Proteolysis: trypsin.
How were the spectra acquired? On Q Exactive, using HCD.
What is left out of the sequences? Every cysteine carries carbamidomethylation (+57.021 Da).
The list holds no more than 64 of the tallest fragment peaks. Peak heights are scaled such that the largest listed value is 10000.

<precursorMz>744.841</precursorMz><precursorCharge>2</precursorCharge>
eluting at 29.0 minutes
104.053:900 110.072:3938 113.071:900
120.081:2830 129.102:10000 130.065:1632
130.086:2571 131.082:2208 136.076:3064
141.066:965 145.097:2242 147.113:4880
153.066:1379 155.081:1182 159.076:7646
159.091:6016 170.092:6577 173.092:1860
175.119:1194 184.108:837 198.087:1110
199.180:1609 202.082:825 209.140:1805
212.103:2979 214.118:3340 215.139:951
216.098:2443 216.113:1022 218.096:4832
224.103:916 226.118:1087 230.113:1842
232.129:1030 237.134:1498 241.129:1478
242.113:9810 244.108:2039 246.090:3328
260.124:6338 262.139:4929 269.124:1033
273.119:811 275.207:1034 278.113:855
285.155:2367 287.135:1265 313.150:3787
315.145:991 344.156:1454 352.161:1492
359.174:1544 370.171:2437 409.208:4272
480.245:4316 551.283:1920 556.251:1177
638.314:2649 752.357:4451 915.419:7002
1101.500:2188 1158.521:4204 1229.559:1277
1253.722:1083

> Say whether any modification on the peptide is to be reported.
Negative.

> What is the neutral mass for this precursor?
1487.667 Da, i.e. (m/z − 1.00728) × 2.

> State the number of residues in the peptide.
It has 14 residues.

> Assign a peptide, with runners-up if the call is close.
TGTAGWYNSAAFDK
Conf.: near certain
Other contenders: none close

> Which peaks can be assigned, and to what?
{"y(1)": 147.113, "y(2)": 262.139, "y(3)": 409.208, "y(4)": 480.245, "y(5)": 551.283, "y(6)": 638.314, "y(7)": 752.357, "y(8)": 915.419, "y(9)": 1101.500, "y(10)": 1158.521, "y(11)": 1229.559, "b(2)": 159.076, "b(3)": 260.124, "y(1)-H2O": 129.102, "y(1)-NH3": 130.086, "b(2)-H2O": 141.066, "b(3)-H2O": 242.113, "b(4)-H2O": 313.150, "b(5)-H2O": 370.171, "b(6)-H2O": 556.251, "a(2)": 131.082, "a(3)": 232.129, "int. TA-CO": 145.097, "int. TA-H2O": 155.081, "int. TA": 173.092, "int. NS": 202.082, "int. GTA-H2O": 212.103, "int. GW-CO": 216.113, "int. GTA": 230.113, "int. GW": 244.108, "int. NSA": 273.119, "int. YN": 278.113, "int. GTAG": 287.135, "int. AGW": 315.145, "int. NSAA": 344.156, "imm(F)": 120.081, "imm(Y)": 136.076, "imm(W)": 159.091}

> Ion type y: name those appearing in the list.
y1, y2, y3, y4, y5, y6, y7, y8, y9, y10 and y11.

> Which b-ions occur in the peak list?
b2 and b3.

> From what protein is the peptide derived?
Enoyl-[acyl-carrier-protein] reductase [NADH] (fabV, B6EHQ2), residues 83 to 96.